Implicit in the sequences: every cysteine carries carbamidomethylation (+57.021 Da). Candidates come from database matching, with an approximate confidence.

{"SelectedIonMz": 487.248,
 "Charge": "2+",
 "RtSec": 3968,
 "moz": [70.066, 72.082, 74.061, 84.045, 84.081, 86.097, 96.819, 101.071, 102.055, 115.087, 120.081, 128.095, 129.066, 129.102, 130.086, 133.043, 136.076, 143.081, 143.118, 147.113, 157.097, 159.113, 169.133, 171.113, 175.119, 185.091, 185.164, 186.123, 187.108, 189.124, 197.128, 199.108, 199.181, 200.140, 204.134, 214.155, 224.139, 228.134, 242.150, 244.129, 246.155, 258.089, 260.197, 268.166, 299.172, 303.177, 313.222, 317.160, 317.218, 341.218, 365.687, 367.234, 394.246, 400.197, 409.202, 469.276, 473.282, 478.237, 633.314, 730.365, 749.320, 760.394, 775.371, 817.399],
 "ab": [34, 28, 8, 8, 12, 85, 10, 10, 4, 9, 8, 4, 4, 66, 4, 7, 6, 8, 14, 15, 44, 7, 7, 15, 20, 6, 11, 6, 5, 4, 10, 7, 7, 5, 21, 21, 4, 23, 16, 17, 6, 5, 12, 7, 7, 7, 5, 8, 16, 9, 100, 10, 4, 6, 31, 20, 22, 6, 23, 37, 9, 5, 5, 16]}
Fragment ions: y1 = 175.119; y2 = 246.155; y3 = 303.177; y5 = 473.282; y6 = 633.314; y6^2 = 317.160; y7 = 730.365; y7^2 = 365.687; y8 = 817.399; y8^2 = 409.202; b2 = 157.097; b3 = 244.129; y8-18^2 = 400.197; a2 = 129.102; prec-18^2 = 478.237; int. GA-28 = 101.071; int. GA = 129.066; int. GL-28 = 143.118; int. VS-28 = 159.113; int. GL = 171.113; int. SP = 185.091; int. VS = 187.108; int. GLG = 228.134; int. LGA = 242.150; int. PC = 258.089; int. GLGA = 299.172; imm(P) = 70.066; imm(V) = 72.082; imm(L/I) = 86.097; imm(C(cam)) = 133.043
Peptide matches:
1. GVSPCGLGAR: 99%
Formula: C39H68N14O13S
Theoretical neutral mass: 972.4811 Da
Bonds covered: 7 of 9
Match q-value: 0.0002
Neutral mass: 972.481 Da
Order not shown by the fragments: G1-V2, G6-L7

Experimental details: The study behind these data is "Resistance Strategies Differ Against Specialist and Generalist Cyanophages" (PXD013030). Sample conditions: organism: Synechococcus; treatment: uninfected. Peptides were generated by digestion with trypsin. Acquisition: HCD on Q Exactive.